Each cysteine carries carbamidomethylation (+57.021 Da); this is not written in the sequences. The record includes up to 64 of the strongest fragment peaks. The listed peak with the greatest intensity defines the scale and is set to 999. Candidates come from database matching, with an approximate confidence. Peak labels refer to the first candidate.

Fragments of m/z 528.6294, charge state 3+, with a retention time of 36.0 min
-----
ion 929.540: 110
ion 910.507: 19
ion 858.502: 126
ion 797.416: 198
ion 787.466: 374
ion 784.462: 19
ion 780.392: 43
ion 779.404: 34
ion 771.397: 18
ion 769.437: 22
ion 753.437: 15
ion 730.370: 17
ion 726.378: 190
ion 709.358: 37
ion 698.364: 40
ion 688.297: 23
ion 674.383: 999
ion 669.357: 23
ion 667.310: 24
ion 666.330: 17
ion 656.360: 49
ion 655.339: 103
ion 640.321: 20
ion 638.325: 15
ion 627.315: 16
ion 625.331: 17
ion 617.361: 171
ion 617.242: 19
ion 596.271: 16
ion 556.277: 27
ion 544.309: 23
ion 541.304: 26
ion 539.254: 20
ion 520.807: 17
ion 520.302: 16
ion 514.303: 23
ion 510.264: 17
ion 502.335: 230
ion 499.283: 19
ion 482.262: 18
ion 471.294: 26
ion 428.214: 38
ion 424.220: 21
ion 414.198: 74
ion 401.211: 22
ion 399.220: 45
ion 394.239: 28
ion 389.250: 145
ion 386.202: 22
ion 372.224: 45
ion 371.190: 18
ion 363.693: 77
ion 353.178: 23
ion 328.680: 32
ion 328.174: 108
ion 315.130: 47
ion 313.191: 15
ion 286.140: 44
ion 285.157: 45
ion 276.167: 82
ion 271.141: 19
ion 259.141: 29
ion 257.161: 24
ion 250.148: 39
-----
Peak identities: y(2) +TR = 276.167; y(3) +L = 389.250; y(4) +L = 502.335; y(5) +D = 617.361; y(6) +G = 674.383; y(7) +I = 787.466; y(7)++ = 394.239; y(8) +A = 858.502; y(9) +A = 929.540; b(3) +VGQ = 285.157; b(4) +E = 414.198; b(6) +IQ = 655.339; b(7) +A = 726.378; b(8) +A = 797.416; b(9) +I = 910.507; y(2)-NH3 = 259.141; y(3)-NH3 = 372.224; y(10)-H2O++ = 520.302; b(7)-NH3 = 709.358; b(8)-H2O = 779.404; b(8)-NH3 = 780.392; a(3) = 257.161; a(4) = 386.202; internal QAA = 271.141; internal IGD = 286.140; internal GQE = 315.130; internal QEI = 371.190; internal IGDL = 399.220; internal GQEI = 428.214; y(10)-H2O++ M+1 = 520.807
Best hit: VGQEIQAAIGDLLTR, probability 0.99
Mass error: -0.9 ppm
Intensity explained: 79%
Backbone bonds with an ion: 10 of 14
Protein: Ribosome-binding factor A (rbfA, Q1DAM4)
Species: Myxococcus xanthus
Precursor neutral mass: 1582.866 Da

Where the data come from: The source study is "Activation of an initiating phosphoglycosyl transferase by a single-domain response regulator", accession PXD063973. The sample was taken from Myxococcus xanthus DK 1622. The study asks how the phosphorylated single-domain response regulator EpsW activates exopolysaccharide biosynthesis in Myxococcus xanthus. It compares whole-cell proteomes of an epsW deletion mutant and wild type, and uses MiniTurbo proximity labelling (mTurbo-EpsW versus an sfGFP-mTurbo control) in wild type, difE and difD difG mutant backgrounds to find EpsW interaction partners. The sample: strain: DK1622 background; material: cells. Digest: trypsin. Instrument: Orbitrap Exploris 480; fragmentation: HCD.